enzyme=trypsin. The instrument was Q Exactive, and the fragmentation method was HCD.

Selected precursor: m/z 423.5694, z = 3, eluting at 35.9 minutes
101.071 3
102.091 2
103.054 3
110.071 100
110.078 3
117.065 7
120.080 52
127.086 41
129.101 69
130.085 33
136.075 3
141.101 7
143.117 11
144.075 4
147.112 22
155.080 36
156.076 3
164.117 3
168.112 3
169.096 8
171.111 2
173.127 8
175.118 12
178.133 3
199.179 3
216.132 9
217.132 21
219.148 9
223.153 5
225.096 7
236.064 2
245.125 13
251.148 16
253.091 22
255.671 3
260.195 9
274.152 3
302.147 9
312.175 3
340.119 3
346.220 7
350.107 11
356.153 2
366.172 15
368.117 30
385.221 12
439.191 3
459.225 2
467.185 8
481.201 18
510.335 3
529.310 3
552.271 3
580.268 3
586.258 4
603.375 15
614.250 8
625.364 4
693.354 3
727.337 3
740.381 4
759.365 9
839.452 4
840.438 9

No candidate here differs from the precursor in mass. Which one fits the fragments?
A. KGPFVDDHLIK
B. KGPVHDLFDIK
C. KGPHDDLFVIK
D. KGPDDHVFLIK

(A)
The counts of b and y ions that match are 9 for A, 2 for B, 2 for C and 2 for D.

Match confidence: 0.99
Marked peaks: 110.071 immonium H; 120.080 immonium F; 129.101 y1-H2O; 130.085 y1-NH3; 147.112 y1; 168.112 b2-H2O; 169.096 b2-NH3; 255.671 y4++; 260.195 y2; 302.147 internal-GPF; 366.172 internal-DHL; 368.117 internal-DDH; 467.185 internal-VDDH; 481.201 internal-DDHL; 510.335 y4; 529.310 b5; 625.364 y5; 740.381 y6; 759.365 b7; 839.452 y7